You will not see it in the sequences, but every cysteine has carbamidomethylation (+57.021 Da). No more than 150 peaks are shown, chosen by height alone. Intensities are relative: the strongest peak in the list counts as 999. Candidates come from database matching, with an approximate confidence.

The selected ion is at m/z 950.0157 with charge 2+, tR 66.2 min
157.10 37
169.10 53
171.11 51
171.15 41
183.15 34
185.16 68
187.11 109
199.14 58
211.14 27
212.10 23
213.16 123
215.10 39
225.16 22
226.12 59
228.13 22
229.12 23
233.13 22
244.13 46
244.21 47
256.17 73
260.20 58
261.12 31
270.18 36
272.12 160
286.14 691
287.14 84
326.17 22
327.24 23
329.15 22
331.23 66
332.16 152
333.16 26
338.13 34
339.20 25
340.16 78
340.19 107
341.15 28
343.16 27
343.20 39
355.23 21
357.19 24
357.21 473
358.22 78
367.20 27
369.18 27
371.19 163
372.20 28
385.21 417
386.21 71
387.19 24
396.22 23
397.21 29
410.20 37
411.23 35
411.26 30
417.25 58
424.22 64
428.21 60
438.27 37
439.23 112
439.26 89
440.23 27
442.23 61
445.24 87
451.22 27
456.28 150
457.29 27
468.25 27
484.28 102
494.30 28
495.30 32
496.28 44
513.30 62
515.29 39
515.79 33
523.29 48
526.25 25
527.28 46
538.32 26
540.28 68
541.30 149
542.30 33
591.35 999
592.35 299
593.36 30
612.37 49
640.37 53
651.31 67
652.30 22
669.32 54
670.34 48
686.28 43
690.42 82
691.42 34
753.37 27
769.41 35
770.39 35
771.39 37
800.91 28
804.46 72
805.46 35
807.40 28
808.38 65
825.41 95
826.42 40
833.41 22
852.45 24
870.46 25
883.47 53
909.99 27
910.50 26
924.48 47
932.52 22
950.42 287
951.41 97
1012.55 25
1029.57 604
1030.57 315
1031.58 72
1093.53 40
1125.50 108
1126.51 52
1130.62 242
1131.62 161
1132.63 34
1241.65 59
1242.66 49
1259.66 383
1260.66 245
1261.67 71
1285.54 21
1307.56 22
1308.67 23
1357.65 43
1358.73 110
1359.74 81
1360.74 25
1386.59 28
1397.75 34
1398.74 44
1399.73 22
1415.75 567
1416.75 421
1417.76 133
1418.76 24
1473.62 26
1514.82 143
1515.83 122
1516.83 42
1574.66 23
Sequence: LGDVVGVETPQNVPYAIK
Posterior probability: 0.99
Monoisotopic mass: 1898.0149 Da
Error: +1.0 ppm
Share of listed intensity explained: 75%
Backbone bonds with an ion: 15 of 17
From protein: Cdc48-like protein, putative (EHI_176970, C4LY22)
Protein positions: 96-113
Species: Entamoeba histolytica
Order not fixed by the main ion series: L1-G2, I17-K18
Fragment matches: {"260.20": "y2", "331.23": "y3", "494.30": "y4", "591.35": "y5", "690.42": "y6", "804.46": "y7", "932.52": "y8", "1029.57": "y9", "515.29": "y9++", "1130.62": "y10", "1259.66": "y11", "1358.73": "y12", "1415.75": "y13", "1514.82": "y14", "171.11": "b2", "286.14": "b3", "385.21": "b4", "484.28": "b5", "541.30": "b6", "640.37": "b7", "769.41": "b8", "870.46": "b9", "1308.67": "b13", "1012.55": "y9-NH3", "1241.65": "y11-H2O", "1397.75": "y13-H2O", "367.20": "b4-H2O", "523.29": "b6-H2O", "852.45": "b9-H2O", "357.21": "a4", "456.28": "a5", "513.30": "a6", "612.37": "a7", "157.10": "internal VG", "171.15": "internal VV-CO", "187.11": "internal DV-CO", "199.14": "internal VV", "215.10": "internal DV", "226.12": "internal PQ", "229.12": "internal VE", "233.13": "internal PY-CO", "256.17": "internal VVG", "261.12": "internal PY", "272.12": "internal GDV", "332.16": "internal PYA", "340.16": "internal PQN", "355.23": "internal VVGV", "371.19": "internal GDVV", "387.19": "internal GVET", "439.23": "internal PQNV", "445.24": "internal PYAI", "287.14": "b3 iso1", "333.16": "internal PYA iso1", "358.22": "a4 iso1", "372.20": "internal GDVV iso1", "386.21": "b4 iso1", "440.23": "internal PQNV iso1", "457.29": "a5 iso1", "515.79": "y9++ iso1", "542.30": "b6 iso1", "592.35": "y5 iso1", "593.36": "y5 iso2", "691.42": "y6 iso1", "805.46": "y7 iso1", "1030.57": "y9 iso1", "1031.58": "y9 iso2", "1131.62": "y10 iso1", "1132.63": "y10 iso2", "1242.66": "y11-H2O iso1", "1260.66": "y11 iso1", "1261.67": "y11 iso2", "1359.74": "y12 iso1", "1360.74": "y12 iso2", "1398.74": "y13-H2O iso1", "1399.73": "y13-H2O iso2", "1416.75": "y13 iso1", "1417.76": "y13 iso2", "1418.76": "y13 iso3", "1515.83": "y14 iso1", "1516.83": "y14 iso2"}

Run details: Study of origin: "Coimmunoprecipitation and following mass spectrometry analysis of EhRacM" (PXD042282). The sample was prepared from Entamoeba histolytica HM-1:IMSS. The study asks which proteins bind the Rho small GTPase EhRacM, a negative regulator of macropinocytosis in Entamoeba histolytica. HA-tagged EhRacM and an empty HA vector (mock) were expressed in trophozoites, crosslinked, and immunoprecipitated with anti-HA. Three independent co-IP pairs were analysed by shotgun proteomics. Cleaved with trypsin. Instrument = Orbitrap Fusion Lumos.